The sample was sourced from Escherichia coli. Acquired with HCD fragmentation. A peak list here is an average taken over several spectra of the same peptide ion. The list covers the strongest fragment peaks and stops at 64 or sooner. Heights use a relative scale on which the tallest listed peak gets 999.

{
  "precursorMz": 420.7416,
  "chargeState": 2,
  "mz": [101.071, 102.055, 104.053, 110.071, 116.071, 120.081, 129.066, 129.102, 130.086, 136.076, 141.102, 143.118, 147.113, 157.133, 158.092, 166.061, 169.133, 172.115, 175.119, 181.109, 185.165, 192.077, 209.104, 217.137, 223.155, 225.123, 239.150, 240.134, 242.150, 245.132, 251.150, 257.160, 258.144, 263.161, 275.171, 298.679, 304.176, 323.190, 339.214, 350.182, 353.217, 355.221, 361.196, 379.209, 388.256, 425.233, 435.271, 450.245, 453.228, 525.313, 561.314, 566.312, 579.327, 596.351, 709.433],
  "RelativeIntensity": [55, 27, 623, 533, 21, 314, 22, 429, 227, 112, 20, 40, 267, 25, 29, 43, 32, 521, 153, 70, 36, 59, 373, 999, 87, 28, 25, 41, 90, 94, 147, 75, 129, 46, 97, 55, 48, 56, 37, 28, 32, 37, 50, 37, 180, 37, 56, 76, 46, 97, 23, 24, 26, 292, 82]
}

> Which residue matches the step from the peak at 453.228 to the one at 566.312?
The step is 113.084; leucine or isoleucine (L/I) has residue mass 113.084 and matches it.

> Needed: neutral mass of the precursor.
The value is 839.469 Da, the product of (m/z − 1.00728) and 2.

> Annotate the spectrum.
217.137 = a2+, 104.053 = M immonium, 110.071 = H immonium, 129.102 = y1-H2O+, 209.104 = int. AH, 596.351 = y5+, 147.113 = y1+, 130.086 = y1-NH3+, 388.256 = y3+, 251.150 = int. HL, 258.144 = y2-NH3+, 525.313 = y4+, 275.171 = y2+, 245.132 = b2+, 242.150 = int. LQ, 223.155 = int. HL-CO, 709.433 = y6+, 450.245 = int. AHLQ, 257.160 = y2-H2O+, 181.109 = int. AH-CO, 435.271 = int. IAHL, 101.071 = Q immonium, 298.679 = y5++, 263.161 = y4++, 453.228 = b4+, 355.221 = y6++, 379.209 = int. HLQ, 425.233 = a4+, 579.327 = y5-NH3+, 566.312 = b5+

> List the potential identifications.
- MIAHLQK, confident, 99%

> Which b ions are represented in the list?
b2, b4 and b5.